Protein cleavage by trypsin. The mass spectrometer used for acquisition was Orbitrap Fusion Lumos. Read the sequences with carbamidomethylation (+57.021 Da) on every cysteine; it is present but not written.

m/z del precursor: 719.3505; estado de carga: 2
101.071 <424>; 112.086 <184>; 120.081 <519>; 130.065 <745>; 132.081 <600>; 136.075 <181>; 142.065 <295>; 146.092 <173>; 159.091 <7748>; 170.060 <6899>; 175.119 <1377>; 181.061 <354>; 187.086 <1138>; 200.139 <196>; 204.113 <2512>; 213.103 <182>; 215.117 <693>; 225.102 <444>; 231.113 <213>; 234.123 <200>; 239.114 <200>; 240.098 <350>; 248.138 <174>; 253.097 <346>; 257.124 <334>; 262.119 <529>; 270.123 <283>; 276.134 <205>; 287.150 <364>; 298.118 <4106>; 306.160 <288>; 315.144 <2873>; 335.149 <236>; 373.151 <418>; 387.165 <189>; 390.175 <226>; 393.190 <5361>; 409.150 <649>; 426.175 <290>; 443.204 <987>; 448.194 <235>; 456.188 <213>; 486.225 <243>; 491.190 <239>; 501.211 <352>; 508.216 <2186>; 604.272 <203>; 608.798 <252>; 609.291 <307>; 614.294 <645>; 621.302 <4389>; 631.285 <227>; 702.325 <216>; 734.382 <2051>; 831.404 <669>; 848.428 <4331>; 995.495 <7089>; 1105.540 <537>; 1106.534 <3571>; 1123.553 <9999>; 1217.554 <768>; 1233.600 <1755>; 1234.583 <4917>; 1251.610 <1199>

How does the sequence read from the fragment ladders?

Since the precursor at m/z 719.3505 has charge 2+, its neutral mass is 1436.686 Da.

y series | from C-terminus | start H2O + H+ (19.018):
y1 175.119: +156.101 = R
y2 306.160: +131.041 = M
y3 393.190: +87.030 = S
y4 508.216: +115.026 = D
y5 621.302: +113.086 = L/I
y6 734.382: +113.080 = L/I
y7 848.428: +114.046 = N
y8 995.495: +147.067 = F
y9 1123.553: +128.058 = Q
y10 1251.610: +128.057 = Q
Last y ion to MH+: 186.08 = W

Start at 1.007 (a proton) and follow the b series from the N-terminus:
b2 315.144: +314.137 = a gap consistent with Q + W
b3 443.204: +128.060 = Q

Answer: the peptide is WQQFNILDSMR, with calculated mass 1436.687 Da. The ladders do not distinguish L from I.

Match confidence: secure
Ion assignments:
m/z 101.07: imm. Q
m/z 112.09: imm. R-NH3
m/z 120.08: imm. F
m/z 159.09: imm. W
m/z 175.12: y1
m/z 234.12: int FN-CO
m/z 248.14: int QF-CO
m/z 257.12: int QQ
m/z 262.12: int FN
m/z 276.13: int QF
m/z 287.15: a2
m/z 298.12: b2-NH3
m/z 306.16: y2
m/z 315.14: b2
m/z 390.18: int QFN
m/z 393.19: y3
m/z 426.18: b3-NH3
m/z 443.20: b3
m/z 491.19: y4-NH3
m/z 508.22: y4
m/z 604.27: y5-NH3
m/z 621.30: y5
m/z 734.38: y6
m/z 831.40: y7-NH3
m/z 848.43: y7
m/z 995.50: y8
m/z 1105.54: y9-H2O
m/z 1106.53: y9-NH3
m/z 1123.55: y9
m/z 1233.60: y10-H2O
m/z 1234.58: y10-NH3
m/z 1251.61: y10